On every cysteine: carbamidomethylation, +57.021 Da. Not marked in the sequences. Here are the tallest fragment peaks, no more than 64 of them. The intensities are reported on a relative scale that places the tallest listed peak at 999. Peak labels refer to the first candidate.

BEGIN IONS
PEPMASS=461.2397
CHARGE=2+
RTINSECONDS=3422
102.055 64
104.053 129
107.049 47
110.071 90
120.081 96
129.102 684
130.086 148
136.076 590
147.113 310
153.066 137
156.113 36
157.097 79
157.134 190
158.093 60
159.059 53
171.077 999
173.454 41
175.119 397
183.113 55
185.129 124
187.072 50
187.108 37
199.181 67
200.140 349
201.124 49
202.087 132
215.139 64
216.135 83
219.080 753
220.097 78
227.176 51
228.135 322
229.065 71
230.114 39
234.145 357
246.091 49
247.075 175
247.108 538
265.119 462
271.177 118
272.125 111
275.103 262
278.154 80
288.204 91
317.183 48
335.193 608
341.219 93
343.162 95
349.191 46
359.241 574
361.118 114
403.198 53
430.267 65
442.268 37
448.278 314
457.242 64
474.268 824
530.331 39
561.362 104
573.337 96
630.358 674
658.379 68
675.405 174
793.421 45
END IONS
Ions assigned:
- y1 +K, 147.113
- y2 +S, 234.145
- y3 +T, 335.193
- y4 +I, 448.278
- y5 +I, 561.362
- y6 +N, 675.405
- b2 +DM, 247.075
- b3 +N, 361.118
- y1-H2O, 129.102
- y1-NH3, 130.086
- y2-H2O, 216.135
- y3-H2O, 317.183
- y4-H2O, 430.267
- y6-NH3, 658.379
- b2-H2O, 229.065
- a2, 219.080
- internal-NII, 341.219
- internal-NIIT, 442.268
- imm. M, 104.053
Proposed peptides:
1. DMNIITSK, 99%
Molecular formula: C38H68N10O14S | Bonds covered: 6 of 7 | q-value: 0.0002 | Source protein: FAD:protein FMN transferase (HMPREF0397_1843, D5RF58) | Protein positions: 323-330 | Organism: Fusobacterium nucleatum | Observed mass: 920.465 Da | Stretches of unproven order: D1-M2
Probably co-isolated: EYGVDAIR, charge 2, m/z 461.74; its peaks: y1 175.119, y2 288.204, y3 359.241, y4 474.268, y5 573.337, y6 630.358, y7 793.421

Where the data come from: Organism of origin: Fusobacterium nucleatum subsp. nucleatum ATCC 23726. Sample details: strain: ATCC 23726; material: cells; genome: NZ_CP028109.1. Protease for the digest: trypsin. The mass spectrometer used was Orbitrap Fusion, with HCD as the fragmentation method.